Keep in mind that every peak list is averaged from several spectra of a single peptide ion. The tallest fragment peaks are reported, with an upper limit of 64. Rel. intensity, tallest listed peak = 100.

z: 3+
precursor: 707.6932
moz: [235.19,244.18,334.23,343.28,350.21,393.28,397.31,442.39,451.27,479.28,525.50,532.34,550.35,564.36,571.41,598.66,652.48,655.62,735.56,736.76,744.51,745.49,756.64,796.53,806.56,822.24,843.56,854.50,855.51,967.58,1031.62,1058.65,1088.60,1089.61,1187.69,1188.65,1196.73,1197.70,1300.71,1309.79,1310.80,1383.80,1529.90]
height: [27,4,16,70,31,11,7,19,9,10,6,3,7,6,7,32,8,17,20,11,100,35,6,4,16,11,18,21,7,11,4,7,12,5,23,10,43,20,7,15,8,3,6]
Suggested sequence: YADELGYIFNEAHGVVPVK (99%)
Modified residues: none
Monoisotopic mass: 2120.0579 Da
Intensity explained: 53%
Peak annotations: y3 343.28, y11 1196.73, y6 or y11 2+ 598.66, b3 350.21, b2 235.19, y11 isotope 1197.70, y7 735.56, y4 442.39, y12 2+ 655.62, y8 806.56, y12 1309.79, y15 2+ 822.24, b4 479.28, a4 451.27, y12 isotope 1310.80, y10 2+ 525.50, y14-H2O 2+ 756.64, y14 1529.90, a5 564.36, y10-H2O 1031.62

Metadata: The material is from Zea mays. For these spectra the fragmentation method was HCD. Low-resolution MS/MS; allow 0.5 m/z on fragment masses.